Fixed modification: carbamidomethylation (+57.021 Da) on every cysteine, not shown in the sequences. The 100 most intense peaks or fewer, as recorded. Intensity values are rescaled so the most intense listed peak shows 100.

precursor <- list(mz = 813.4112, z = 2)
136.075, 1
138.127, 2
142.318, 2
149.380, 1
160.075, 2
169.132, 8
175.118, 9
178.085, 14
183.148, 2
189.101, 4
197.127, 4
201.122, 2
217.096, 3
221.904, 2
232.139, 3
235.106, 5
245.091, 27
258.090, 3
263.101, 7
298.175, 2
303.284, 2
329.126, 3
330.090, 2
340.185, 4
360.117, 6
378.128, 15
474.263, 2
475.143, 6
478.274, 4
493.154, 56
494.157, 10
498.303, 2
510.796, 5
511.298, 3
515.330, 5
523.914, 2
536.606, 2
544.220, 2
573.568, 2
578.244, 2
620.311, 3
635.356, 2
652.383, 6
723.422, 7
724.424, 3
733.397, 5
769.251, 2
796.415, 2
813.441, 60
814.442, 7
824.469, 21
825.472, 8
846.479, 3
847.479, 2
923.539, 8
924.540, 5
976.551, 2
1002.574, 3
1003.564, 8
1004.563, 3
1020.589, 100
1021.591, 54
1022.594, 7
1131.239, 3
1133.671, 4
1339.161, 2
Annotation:
* 1020.59 = y9+
* 493.15 = b4+
* 1021.59 = y9+ isotope
* 245.09 = b2-H2O+
* 824.47 = y7+
* 378.13 = b3+
* 178.09 = a1+
* 494.16 = b4+ isotope
* 175.12 = y1+
* 825.47 = y7+ isotope
* 1003.56 = y9-NH3+
* 169.13 = internal PV-CO
* 923.54 = y8+
* 723.42 = y6+
* 263.10 = b2+
* 1022.59 = y9+ 2nd isotope
* 475.14 = b4-H2O+
* 652.38 = y5+
* 360.12 = b3-H2O+
* 924.54 = y8+ isotope
* 235.11 = a2+
* 510.80 = y9++
* 515.33 = y4+
* 1133.67 = y10+
* 197.13 = internal PV
* 478.27 = internal HNLI
* 724.42 = y6+ isotope
* 1004.56 = y9-NH3+ isotope
* 620.31 = internal PVTAHN
* 511.30 = y9++ isotope
* 1002.57 = y9-H2O+
* 498.30 = y4-NH3+
* 635.36 = y5-NH3+
* 298.18 = internal PVT
* 201.12 = internal VT
* 136.08 = imm Y
Peptide matches: {"[+42.0106]-YGDDIPVTAHNLIR": "fairly high"}
PTMs: acetylation on the N-terminus | Chemical formula: C72H112N20O23 | Calculated mass: 1624.8209 Da | Intensity explained: 76% | Bond coverage: 10 of 13 | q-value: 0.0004 | Taxon: Flavobacterium johnsoniae | Order not shown by the fragments: Y1-G2, N11-I13

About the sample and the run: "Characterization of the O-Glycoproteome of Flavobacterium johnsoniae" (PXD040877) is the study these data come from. The analysed material came from Flavobacterium johnsoniae UW101. Digestion enzyme: trypsin. The instrument used was Orbitrap Fusion Lumos.